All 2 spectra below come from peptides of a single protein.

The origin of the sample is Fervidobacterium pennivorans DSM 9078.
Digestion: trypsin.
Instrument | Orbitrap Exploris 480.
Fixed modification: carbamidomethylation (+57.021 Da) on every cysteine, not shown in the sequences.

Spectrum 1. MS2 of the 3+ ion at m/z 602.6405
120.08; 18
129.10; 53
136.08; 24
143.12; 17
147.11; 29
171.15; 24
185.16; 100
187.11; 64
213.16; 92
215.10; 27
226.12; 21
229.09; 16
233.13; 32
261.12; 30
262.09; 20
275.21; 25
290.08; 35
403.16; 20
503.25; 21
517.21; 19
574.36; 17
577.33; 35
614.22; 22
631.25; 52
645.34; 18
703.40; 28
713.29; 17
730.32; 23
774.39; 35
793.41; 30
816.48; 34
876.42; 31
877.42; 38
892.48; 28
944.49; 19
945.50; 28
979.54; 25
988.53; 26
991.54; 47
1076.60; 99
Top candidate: CEINNVPYIEIADKK (high, 99%)
Peak annotations:
mz,ion
129.10,y1-H2O
136.08,Imm-Y
147.11,y1
187.11,y3-NH3^2
229.09,int. NN
233.13,int. PY-CO
261.12,int. PY
262.09,a2
275.21,y2
290.08,b2
403.16,b3
503.25,int. PYIE
517.21,b4
574.36,y5
614.22,b5-NH3
631.25,b5
703.40,y6
713.29,b6-NH3
730.32,b6
816.48,y7
979.54,y8
1076.60,y9
Probably co-isolated: VIVVTDPVAYK/2 at m/z 602.35, with b2 213.16, y5 577.33, y7 793.41, y8 892.48, y9 991.54

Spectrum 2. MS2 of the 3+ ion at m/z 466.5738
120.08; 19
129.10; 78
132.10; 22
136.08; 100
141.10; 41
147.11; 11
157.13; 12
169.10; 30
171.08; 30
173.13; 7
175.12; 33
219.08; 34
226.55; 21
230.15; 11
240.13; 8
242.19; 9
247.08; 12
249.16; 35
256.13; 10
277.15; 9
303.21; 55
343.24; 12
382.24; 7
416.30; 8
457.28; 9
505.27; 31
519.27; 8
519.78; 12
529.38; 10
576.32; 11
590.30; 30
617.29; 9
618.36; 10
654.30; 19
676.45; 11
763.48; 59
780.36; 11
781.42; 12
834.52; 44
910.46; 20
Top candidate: DMLKEYLSDKR (high, 99%)
Peak annotations:
mz,ion
136.08,Imm-Y
175.12,y1
219.08,a2
247.08,b2
303.21,y2
505.27,y4
519.78,y8^2
576.32,y9^2
617.29,b5
618.36,y5
780.36,b6
781.42,y6
910.46,y7

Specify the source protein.
Ribosomal protein HS6-type (S12/L30/L7a) (Ferpe_0899, H9UBW8).

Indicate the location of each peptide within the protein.
DMLKEYLSDKR (27-37), CEINNVPYIEIADKK (61-75).

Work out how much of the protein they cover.
A total of 26 of 107 residues (24%).